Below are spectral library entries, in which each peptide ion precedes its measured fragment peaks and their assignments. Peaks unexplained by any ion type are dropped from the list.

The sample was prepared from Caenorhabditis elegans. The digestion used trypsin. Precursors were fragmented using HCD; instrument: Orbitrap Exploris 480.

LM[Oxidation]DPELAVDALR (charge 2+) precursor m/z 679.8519
175.118(146) (y1)
197.127(135) (b2-CH4SO)
261.125(238) (b2)
263.069(161) (internal M[Oxidation]D)
312.154(96) (b3-CH4SO)
359.237(150) (y3)
376.152(286) (b3)
474.263(96) (y4)
492.276(187) (y9++)
573.336(127) (y5)
644.370(263) (y6)
647.853(150) (p-CH4SO++)
757.450(185) (y7)
886.497(119) (y8)
983.549(1000) (y9)
1098.576(649) (y10)
Estimated probability: 0.99

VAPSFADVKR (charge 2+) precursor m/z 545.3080
120.080(268) (imm. F)
143.117(185) (a2)
157.096(72) (internal PS-CO)
171.112(182) (b2)
175.118(148) (y1)
185.091(137) (internal PS)
268.164(139) (b3)
368.210(51) (y6++)
402.280(71) (y3)
411.726(64) (y7++)
460.251(1000) (y8++)
495.769(114) (y9++)
517.306(64) (y4)
588.342(153) (y5)
735.411(219) (y6)
822.442(288) (y7)
919.495(287) (y8)
Estimated probability: 0.99

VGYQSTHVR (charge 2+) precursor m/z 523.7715
129.102(913) (a2)
136.075(1000) (imm. Y)
157.095(113) (b2)
175.118(250) (y1)
274.184(61) (y2)
292.125(121) (internal YQ)
320.159(76) (b3)
355.187(81) (y6-H2O++)
355.682(146) (y6-NH3++)
364.190(103) (y6++)
411.238(100) (y3)
428.203(77) (b8-NH3++)
445.724(296) (y7++)
474.234(449) (y8++)
512.295(189) (y4)
515.252(202) (p-NH3++)
582.305(62) (y5-NH3)
599.323(847) (y5)
710.348(102) (y6-NH3)
727.379(601) (y6)
890.448(174) (y7)
930.436(76) (y8-NH3)
947.461(411) (y8)
Estimated probability: 0.99

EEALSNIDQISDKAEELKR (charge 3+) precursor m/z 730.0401
175.118(197) (y1)
202.082(78) (internal SN)
231.097(233) (a2)
241.081(172) (b2-H2O)
259.091(249) (b2)
312.118(189) (b3-H2O)
330.128(236) (b3)
425.204(90) (b4-H2O)
538.288(82) (y9++)
650.350(69) (y11-NH3++)
658.858(127) (y11++)
716.370(308) (y12++)
745.412(93) (y6)
772.914(223) (y13++)
829.936(335) (y14++)
873.453(1000) (y15++)
929.992(238) (y16++)
965.510(302) (y17++)
1075.568(232) (y9)
1188.644(80) (y10)
Estimated probability: 0.99

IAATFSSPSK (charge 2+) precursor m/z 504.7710
120.080(130) (imm. F)
129.102(169) (y1-H2O)
130.086(65) (y1-NH3)
147.112(142) (y1)
157.133(837) (a2)
185.127(901) (b2)
256.165(128) (b3)
313.188(113) (y3-H2O)
331.196(480) (y3)
403.700(87) (y8-H2O++)
418.228(153) (y4)
439.224(71) (y9-H2O++)
486.268(66) (b5-H2O)
652.326(364) (y6)
753.372(367) (y7)
806.395(132) (y8-H2O)
824.411(1000) (y8)
877.444(88) (y9-H2O)
895.445(812) (y9)
Estimated probability: 0.99